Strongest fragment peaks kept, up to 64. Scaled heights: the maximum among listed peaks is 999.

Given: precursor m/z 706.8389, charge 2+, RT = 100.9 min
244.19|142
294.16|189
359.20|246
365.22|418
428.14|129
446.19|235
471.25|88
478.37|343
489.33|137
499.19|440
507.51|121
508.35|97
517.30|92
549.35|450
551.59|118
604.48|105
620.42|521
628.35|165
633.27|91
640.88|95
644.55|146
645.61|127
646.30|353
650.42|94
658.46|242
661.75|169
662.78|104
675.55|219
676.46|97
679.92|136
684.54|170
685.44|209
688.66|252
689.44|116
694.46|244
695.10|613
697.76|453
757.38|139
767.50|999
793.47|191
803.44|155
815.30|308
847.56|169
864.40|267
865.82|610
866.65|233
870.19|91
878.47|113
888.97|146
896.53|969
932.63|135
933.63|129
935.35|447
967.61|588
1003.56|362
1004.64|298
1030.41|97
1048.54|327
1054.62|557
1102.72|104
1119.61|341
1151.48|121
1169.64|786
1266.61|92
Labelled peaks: b2 244.19; y2 294.16; b3 359.20; y3 365.22; b4-H2O 428.14; b4 446.19; y4 478.37; a5 489.33; b5-H2O 499.19; b5 517.30; y5 549.35; y6 620.42; b6-H2O 628.35; b6 646.30; p-H2O 2+ 697.76; y7 767.50; b7 793.47; b8 864.40; y8 896.53; b9 935.35; y9 967.61; b10-H2O 1030.41; b10 1048.54; y10 1054.62; b11 1119.61; y11 1169.64; b12 1266.61
Candidates, best first: {"(+57.02)-ADDSAEFAALAFK": 0.65, "AD(+57.02)DSAEFAALAFK": 0.05}
Localization is not certain.

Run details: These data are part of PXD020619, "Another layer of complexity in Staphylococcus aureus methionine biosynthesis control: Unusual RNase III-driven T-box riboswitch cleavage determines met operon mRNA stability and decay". Organism of origin: Staphylococcus aureus subsp. aureus str. Newman. Sample details: strain: Newman; material: cells; medium: chemically defined medium without methionine; treatment: methionine addition after methionine deprivation; dose: 10 mM methionine; time: 60 min after methionine addition; method: Orbitrap Elite, label-free. Proteins were proteolysed with trypsin. Fragmented using CID. Expect fragment mass errors of up to 0.5 m/z.